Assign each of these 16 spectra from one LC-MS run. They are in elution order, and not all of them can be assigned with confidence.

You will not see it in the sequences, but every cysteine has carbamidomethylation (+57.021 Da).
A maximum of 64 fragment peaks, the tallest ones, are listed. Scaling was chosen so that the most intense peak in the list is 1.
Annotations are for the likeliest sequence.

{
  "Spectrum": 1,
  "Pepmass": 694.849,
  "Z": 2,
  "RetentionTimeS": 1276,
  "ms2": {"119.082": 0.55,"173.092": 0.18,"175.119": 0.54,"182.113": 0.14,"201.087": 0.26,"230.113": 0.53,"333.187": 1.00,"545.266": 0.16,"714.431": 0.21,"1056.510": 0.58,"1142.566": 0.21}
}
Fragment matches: 175.119 y1 +R, 333.187 y3 +SA, 545.266 y5 +PD, 230.113 b2 +TQ, 1056.510 b9, 1142.566 y10-NH3
Leading candidate: TQPDFVRPDSAR
Chance of being right: 90%
Backbone bonds with an ion: 4 of 11

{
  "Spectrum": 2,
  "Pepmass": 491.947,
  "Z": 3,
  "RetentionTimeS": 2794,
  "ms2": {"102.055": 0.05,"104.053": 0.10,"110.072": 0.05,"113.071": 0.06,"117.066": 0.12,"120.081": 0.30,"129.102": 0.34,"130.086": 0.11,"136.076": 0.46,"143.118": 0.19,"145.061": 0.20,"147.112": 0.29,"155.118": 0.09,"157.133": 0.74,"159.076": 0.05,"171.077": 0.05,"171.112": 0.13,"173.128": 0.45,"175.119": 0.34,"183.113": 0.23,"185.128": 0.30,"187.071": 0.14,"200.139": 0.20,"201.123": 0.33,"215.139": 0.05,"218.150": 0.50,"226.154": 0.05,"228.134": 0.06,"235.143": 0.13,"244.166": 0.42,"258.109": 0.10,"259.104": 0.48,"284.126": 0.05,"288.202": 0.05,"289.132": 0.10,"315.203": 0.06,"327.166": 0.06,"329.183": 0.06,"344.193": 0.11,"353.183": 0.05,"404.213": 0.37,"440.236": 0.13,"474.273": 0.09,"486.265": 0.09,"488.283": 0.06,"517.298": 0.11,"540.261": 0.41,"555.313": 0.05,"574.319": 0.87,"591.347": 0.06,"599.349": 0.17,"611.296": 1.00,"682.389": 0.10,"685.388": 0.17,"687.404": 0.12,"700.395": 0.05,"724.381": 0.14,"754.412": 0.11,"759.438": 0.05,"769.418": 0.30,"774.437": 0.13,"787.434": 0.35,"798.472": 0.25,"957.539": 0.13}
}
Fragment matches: 147.112 y1 +K, 218.150 y2 +A, 404.213 y4 +GE, 517.298 y5 +L, 574.319 y6 +G, 687.404 y7 +L, 774.437 y8 +S, 201.123 b2 +TV, 486.265 b4 +RE, 599.349 b5 +L, 700.395 b6 +T, 787.434 b7 +S, 957.539 b9 +LG, 129.102 y1-H2O, 130.086 y1-NH3, 200.139 y2-H2O, 329.183 y3-H2O, 183.113 b2-H2O, 682.389 b6-H2O, 769.418 b7-H2O, 555.313 b11-H2O^2, 173.128 a2, 759.438 a7, 228.134 internal GLG, 258.109 internal GEA, 102.055 Imm-E
Leading candidate: TVRELTSLGLGEAK
Chance of being right: 99%
Backbone bonds with an ion: 10 of 13
Further peaks fit a co-eluting peptide: SGNIASFMR, charge 2, m/z 491.74; its peaks: 145.061 b2, 175.119 y1, 259.104 b3, 540.261 y4, 611.296 y5, 724.381 y6

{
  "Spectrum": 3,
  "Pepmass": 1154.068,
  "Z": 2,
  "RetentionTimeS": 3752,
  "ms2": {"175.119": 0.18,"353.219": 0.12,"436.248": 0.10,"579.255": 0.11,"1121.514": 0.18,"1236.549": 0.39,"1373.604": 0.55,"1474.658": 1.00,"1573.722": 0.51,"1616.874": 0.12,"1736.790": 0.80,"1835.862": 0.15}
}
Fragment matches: 175.119 y1 +R, 579.255 y5, 1121.514 y10, 1236.549 y11 +D, 1373.604 y12 +H, 1474.658 y13 +T, 1573.722 y14 +V, 1736.790 y15 +Y, 1835.862 y16 +V, 353.219 b4-H2O
Leading candidate: LGVTTVYVTHDQTEALTMGDR
Chance of being right: 90%
Backbone bonds with an ion: 9 of 20

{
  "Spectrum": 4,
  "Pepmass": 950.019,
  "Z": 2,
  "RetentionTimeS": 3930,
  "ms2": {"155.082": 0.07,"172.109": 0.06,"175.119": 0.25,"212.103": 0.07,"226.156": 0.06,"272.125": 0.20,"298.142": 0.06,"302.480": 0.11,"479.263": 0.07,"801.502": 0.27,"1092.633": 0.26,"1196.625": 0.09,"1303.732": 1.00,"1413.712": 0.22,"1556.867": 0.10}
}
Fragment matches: 175.119 y1 +R, 801.502 y7, 1092.633 y10 +PGH, 1303.732 y12 +PN, 1556.867 y15 +PGV, 272.125 b3 +GVD, 155.082 internal PG, 212.103 internal PN
Leading candidate: GVDAPGVPNPGHPFVLVAR
Chance of being right: 90%
Backbone bonds with an ion: 6 of 18

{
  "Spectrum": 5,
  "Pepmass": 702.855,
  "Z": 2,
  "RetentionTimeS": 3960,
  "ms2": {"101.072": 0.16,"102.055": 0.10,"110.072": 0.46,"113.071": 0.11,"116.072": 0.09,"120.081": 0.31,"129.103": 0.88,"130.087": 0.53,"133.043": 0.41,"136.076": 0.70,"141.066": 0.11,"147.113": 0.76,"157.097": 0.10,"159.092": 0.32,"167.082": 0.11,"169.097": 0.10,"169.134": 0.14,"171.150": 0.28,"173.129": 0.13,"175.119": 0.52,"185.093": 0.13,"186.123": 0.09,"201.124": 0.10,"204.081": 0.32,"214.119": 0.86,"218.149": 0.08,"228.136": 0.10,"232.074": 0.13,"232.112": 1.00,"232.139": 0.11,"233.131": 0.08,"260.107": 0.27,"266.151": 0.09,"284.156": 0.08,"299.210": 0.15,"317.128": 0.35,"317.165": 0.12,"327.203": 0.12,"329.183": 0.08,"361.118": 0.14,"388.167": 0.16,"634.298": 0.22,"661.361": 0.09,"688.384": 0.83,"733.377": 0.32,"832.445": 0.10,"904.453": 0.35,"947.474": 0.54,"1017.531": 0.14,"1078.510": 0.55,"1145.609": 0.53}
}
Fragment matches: 175.119 y1 +R, 688.384 y6, 904.453 y8 +TD, 1017.531 y9 +I, 1145.609 y11 +GA, 260.107 b2 +CV, 317.128 b3 +G, 388.167 b4 +A, 133.043 a1, 232.112 a2, 228.136 internal VGA
Leading candidate: CVGAITDPMSVVR
Chance of being right: 99%
Backbone bonds with an ion: 6 of 12

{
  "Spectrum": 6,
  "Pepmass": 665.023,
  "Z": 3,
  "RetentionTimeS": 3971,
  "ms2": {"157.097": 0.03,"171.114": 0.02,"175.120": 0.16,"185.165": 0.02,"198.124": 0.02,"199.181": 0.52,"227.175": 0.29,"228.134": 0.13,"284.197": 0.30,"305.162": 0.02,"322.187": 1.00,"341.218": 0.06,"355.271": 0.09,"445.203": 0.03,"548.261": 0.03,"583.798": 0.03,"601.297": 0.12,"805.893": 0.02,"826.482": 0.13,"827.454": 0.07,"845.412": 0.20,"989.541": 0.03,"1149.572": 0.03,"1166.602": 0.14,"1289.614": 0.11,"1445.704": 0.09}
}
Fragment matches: 175.120 y1 +R, 322.187 y2 +F, 1166.602 y9, 583.798 y9^2, 805.893 y14^2, 227.175 b2 +LL, 284.197 b3 +G, 827.454 b9, 305.162 y2-NH3, 1149.572 y9-NH3, 199.181 a2, 157.097 internal GV, 171.114 internal LG
Leading candidate: LLGVGGSKDPLEAYRDFR
Chance of being right: 90%
Backbone bonds with an ion: 6 of 17

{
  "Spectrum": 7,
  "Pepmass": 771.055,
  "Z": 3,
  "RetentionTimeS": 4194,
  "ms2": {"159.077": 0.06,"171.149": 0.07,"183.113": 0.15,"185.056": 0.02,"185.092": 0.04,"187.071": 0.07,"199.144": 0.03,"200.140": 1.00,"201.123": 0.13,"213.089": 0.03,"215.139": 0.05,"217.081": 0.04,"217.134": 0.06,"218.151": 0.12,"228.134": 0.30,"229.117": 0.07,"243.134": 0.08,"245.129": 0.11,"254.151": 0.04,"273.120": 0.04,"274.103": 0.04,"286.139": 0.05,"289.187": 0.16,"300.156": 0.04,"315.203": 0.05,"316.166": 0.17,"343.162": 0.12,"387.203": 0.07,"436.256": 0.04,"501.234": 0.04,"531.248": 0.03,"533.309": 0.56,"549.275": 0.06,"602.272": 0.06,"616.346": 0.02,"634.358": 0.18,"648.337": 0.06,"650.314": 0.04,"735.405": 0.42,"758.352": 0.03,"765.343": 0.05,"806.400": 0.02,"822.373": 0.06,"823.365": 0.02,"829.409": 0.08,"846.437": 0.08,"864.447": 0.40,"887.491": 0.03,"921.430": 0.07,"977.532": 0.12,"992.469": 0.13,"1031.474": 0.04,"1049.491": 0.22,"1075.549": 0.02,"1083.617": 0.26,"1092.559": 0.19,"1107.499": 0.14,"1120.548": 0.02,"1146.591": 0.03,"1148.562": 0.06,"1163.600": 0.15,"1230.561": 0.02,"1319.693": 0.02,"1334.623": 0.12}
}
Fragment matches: 218.151 y2 +AK, 289.187 y3 +A, 436.256 y4 +F, 533.309 y5 +P, 634.358 y6 +T, 735.405 y7 +T, 864.447 y8 +E, 977.532 y9 +L, 1092.559 y10 +D, 1163.600 y11 +A, 1319.693 y13 +GV, 228.134 b2 +NI, 343.162 b3 +D, 501.234 b5 +GT, 829.409 b8 +KEA, 992.469 b9 +Y, 1049.491 b10 +G, 1148.562 b11 +V, 1334.623 b13 +AD, 201.123 y2-NH3, 616.346 y6-H2O, 846.437 y8-H2O, 1031.474 b10-H2O, 200.140 a2, 159.077 internal GT, 187.071 internal AD, 215.139 internal LE-CO, 217.134 internal PF-CO, 229.117 internal ID, 243.134 internal LE, 245.129 internal PF, 274.103 internal DGT, 286.139 internal IDG, 300.156 internal ADL, 316.166 internal PFA, 387.203 internal PFAA
Leading candidate: NIDGTKEAYGVADLETTPFAAK
Chance of being right: 99%
Backbone bonds with an ion: 16 of 21

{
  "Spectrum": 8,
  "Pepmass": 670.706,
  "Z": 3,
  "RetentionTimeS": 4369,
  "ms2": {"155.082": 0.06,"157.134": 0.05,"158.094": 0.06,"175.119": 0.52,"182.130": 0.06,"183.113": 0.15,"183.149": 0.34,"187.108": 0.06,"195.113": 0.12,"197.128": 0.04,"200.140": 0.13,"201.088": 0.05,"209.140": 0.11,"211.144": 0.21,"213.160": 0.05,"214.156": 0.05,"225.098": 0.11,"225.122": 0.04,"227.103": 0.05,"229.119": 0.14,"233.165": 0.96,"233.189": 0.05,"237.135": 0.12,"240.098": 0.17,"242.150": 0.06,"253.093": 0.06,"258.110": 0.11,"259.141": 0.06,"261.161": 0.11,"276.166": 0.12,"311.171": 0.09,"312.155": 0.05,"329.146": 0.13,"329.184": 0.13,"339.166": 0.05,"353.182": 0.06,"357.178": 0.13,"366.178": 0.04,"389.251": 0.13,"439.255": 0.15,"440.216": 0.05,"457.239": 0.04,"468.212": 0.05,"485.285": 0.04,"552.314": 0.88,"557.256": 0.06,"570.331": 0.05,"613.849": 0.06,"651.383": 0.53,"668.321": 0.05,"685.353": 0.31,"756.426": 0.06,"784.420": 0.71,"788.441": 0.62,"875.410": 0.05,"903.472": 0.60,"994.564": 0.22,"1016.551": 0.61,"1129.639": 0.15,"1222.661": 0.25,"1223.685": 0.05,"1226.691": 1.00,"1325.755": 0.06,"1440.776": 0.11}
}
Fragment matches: 175.119 y1 +R, 276.166 y2 +T, 389.251 y3 +I, 552.314 y4 +Y, 651.383 y5 +V, 788.441 y6 +H, 903.472 y7 +D, 1016.551 y8 +L, 1129.639 y9 +I, 1226.691 y10 +P, 613.849 y10^2, 1325.755 y11 +V, 1440.776 y12 +D, 200.140 b2 +KA, 329.184 b3 +E, 457.239 b4 +Q, 570.331 b5 +L, 685.353 b6 +D, 784.420 b7 +V, 994.564 b9 +PI, 1222.661 b11 +LD, 158.094 y1-NH3, 259.141 y2-NH3, 182.130 b2-H2O, 183.113 b2-NH3, 311.171 b3-H2O, 312.155 b3-NH3, 440.216 b4-NH3, 668.321 b6-NH3, 756.426 a7, 183.149 internal PI-CO, 197.128 internal VP, 201.088 internal AE, 209.140 internal HV-CO, 211.144 internal PI, 214.156 internal QL-CO, 225.098 internal DH-CO, 229.119 internal LD, 237.135 internal HV, 240.098 internal EQ-H2O, 242.150 internal QL, 253.093 internal DH, 258.110 internal EQ, 329.146 internal AEQ, 357.178 internal QLD, 366.178 internal LDH, 439.255 internal PILD
Leading candidate: KAEQLDVPILDHVYITR
Chance of being right: 99%
Backbone bonds with an ion: 15 of 16

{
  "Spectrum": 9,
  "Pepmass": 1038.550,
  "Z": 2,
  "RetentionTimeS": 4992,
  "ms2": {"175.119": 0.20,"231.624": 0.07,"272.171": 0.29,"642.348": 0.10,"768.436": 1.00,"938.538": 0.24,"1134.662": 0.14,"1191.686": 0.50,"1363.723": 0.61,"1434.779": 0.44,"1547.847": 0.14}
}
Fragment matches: 175.119 y1 +R, 768.436 y8, 938.538 y10 +GL, 1134.662 y12 +PV, 1191.686 y13 +G, 1363.723 y15 +GD, 1434.779 y16 +A, 1547.847 y17 +L, 642.348 b7
Leading candidate: AEIGSALAGDGPVGLPGPASIAR
Chance of being right: 90%
Backbone bonds with an ion: 8 of 22

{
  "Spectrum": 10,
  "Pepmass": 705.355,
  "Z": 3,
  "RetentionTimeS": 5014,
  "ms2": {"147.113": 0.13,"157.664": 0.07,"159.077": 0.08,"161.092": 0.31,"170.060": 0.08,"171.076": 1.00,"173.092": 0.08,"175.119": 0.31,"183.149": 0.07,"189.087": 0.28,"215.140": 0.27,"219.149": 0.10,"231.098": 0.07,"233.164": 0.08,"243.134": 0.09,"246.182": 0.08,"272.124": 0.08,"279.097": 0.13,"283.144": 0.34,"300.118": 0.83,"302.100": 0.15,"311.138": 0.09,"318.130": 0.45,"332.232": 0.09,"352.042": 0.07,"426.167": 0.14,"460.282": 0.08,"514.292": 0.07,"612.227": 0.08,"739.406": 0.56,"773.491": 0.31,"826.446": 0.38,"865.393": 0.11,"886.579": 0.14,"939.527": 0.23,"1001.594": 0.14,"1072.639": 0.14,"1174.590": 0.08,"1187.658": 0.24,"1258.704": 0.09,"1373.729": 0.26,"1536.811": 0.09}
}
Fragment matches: 147.113 y1 +K, 332.232 y3 +GK, 460.282 y4 +Q, 773.491 y7 +SLI, 886.579 y8 +L, 1001.594 y9 +D, 1072.639 y10 +A, 1187.658 y11 +D, 1258.704 y12 +A, 1373.729 y13 +D, 1536.811 y14 +Y, 189.087 b2 +ST, 318.130 b3 +E, 171.076 b2-H2O, 300.118 b3-H2O, 161.092 a2, 215.140 internal EI-CO, 231.098 internal TE, 243.134 internal EI, 279.097 internal YD, 283.144 internal FY-CO, 302.100 internal DAD, 311.138 internal FY, 426.167 internal FYD
Leading candidate: STEIFYDADADLSLIQGKK
Chance of being right: 90%
Backbone bonds with an ion: 13 of 18

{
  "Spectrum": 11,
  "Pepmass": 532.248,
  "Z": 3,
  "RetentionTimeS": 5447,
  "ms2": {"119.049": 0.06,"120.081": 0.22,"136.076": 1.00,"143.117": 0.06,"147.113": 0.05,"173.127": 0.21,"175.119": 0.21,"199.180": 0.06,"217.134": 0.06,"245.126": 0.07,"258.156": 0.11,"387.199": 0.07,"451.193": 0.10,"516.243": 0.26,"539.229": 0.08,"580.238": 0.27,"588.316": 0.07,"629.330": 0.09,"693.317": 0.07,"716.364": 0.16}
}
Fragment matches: 175.119 y1 +R, 451.193 y3 +EM[Oxidation], 580.238 y4 +E, 693.317 y5 +L, 539.229 b4, 258.156 y2-CH4SO, 387.199 y3-CH4SO, 588.316 b5-CH4SO, 217.134 internal PF-CO, 245.126 internal PF, 120.081 Imm-F, 136.076 Imm-Y
Leading candidate: M[Oxidation]PFFLYSLEEM[Oxidation]R
Chance of being right: 90%
Backbone bonds with an ion: 5 of 11

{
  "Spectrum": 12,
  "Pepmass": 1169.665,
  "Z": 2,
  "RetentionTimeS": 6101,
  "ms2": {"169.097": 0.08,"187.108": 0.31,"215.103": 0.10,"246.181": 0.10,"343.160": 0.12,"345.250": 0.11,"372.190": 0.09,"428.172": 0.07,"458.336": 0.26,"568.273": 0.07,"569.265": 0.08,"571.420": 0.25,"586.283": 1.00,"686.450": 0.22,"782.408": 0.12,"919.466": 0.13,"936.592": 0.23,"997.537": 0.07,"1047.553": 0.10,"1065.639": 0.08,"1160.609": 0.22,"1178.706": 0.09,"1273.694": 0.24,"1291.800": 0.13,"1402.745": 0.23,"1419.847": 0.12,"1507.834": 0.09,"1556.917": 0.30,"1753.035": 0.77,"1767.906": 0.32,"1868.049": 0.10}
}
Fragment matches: 246.181 y2 +VK, 345.250 y3 +V, 458.336 y4 +L, 571.420 y5 +L, 686.450 y6 +D, 936.592 y8 +HI, 1065.639 y9 +E, 1178.706 y10 +I, 1291.800 y11 +I, 1419.847 y12 +Q, 1556.917 y13 +H, 1753.035 y15 +PV, 1868.049 y16 +D, 215.103 b2 +DV, 343.160 b3 +Q, 586.283 b5 +KD, 782.408 b7 +PV, 919.466 b8 +H, 1160.609 b10 +QI, 1273.694 b11 +I, 1402.745 b12 +E, 1767.906 b15 +HID, 997.537 b17^2 +LL, 568.273 b5-H2O, 569.265 b5-NH3, 187.108 a2, 372.190 internal QKD
Leading candidate: DVQKDPVHQIIEHIDLLVVK
Chance of being right: 99%
Backbone bonds with an ion: 15 of 19

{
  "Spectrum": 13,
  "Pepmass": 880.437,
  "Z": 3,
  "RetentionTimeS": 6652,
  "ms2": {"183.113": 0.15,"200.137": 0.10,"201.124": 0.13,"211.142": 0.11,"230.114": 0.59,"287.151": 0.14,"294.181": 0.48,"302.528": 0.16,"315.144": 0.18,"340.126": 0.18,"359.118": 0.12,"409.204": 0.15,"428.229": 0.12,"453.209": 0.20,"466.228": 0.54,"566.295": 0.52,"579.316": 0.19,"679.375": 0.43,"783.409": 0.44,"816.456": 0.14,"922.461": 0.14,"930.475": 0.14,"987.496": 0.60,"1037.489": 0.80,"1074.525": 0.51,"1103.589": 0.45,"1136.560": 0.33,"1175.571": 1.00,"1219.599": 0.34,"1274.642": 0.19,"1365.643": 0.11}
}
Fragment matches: 294.181 y2 +FK, 409.204 y3 +D, 466.228 y4 +G, 579.316 y5 +I, 783.409 y7 +GF, 930.475 y8 +F, 987.496 y9 +G, 1074.525 y10 +S, 1175.571 y11 +T, 1274.642 y12 +V, 340.126 b3 +SDH, 453.209 b4 +L, 566.295 b5 +L, 679.375 b6 +I, 922.461 b9 +GDA, 1037.489 b10 +D, 1136.560 b11 +V, 1365.643 b13 +TQ, 1219.599 b12-H2O, 183.113 internal VT-H2O, 201.124 internal VT, 230.114 internal TQ, 359.118 internal GDAD
Leading candidate: SDHLLIGDADVTQVTSGFGFIGDFK
Chance of being right: 99%
Backbone bonds with an ion: 17 of 24

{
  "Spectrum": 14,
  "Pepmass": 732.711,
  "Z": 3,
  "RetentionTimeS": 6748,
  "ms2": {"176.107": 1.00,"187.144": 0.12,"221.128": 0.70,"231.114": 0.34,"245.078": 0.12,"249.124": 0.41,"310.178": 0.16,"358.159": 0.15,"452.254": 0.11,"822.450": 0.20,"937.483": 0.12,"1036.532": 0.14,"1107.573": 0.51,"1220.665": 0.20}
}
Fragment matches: 310.178 y2 +YK, 452.254 y4 +AA, 822.450 y7 +VRD, 937.483 y8 +D, 1036.532 y9 +V, 1107.573 y10 +A, 1220.665 y11 +I, 249.124 b2 +FT, 231.114 b2-H2O, 221.128 a2, 245.078 internal DE, 358.159 internal LDE
Leading candidate: FTLDELQEIAVDVRDAAYK
Chance of being right: 90%
Backbone bonds with an ion: 8 of 18

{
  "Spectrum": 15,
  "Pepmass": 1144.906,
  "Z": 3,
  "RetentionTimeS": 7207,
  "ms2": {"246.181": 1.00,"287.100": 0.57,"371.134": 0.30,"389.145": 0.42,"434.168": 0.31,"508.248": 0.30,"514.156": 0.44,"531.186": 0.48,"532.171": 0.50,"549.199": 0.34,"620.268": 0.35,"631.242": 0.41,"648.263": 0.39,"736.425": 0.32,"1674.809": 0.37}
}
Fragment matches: 246.181 y2 +VK, 508.248 y4 +M[Oxidation]D, 287.100 b3 +DNG, 434.168 b4 +F, 549.199 b5 +D, 648.263 b6 +V, 531.186 b5-H2O, 532.171 b5-NH3, 631.242 b6-NH3, 620.268 a6
Leading candidate: DNGFDVVGEAGDGETAVALATELRPDLVIM[Oxidation]DVK
Chance of being right: 60%

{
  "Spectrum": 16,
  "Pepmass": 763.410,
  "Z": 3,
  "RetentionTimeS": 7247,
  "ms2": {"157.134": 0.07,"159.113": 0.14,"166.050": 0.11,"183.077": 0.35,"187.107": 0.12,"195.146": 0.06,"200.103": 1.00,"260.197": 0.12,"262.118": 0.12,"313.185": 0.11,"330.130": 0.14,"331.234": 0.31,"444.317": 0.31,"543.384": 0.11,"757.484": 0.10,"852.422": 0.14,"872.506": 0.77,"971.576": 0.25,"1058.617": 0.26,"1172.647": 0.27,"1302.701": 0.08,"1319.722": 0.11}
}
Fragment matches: 260.197 y2 +LK, 331.234 y3 +A, 444.317 y4 +L, 543.384 y5 +V, 757.484 y7 +DV, 872.506 y8 +D, 971.576 y9 +V, 1058.617 y10 +S, 1172.647 y11 +N, 1319.722 y12 +F, 200.103 b2 +AQ, 313.185 b3 +L, 1302.701 y12-NH3, 183.077 b2-NH3, 852.422 b9-H2O, 159.113 internal SV-CO, 187.107 internal SV, 262.118 internal FN, 330.130 internal VDD
Leading candidate: AQLGEGNLSVFNSVDDVVLALK
Chance of being right: 99%
Backbone bonds with an ion: 12 of 21

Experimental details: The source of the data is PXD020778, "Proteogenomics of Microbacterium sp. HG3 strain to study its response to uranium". The specimen is from Microbacterium sp. Experimental condition: strain: HG3. Proteins were proteolysed with trypsin. Source instrument: Q Exactive HF.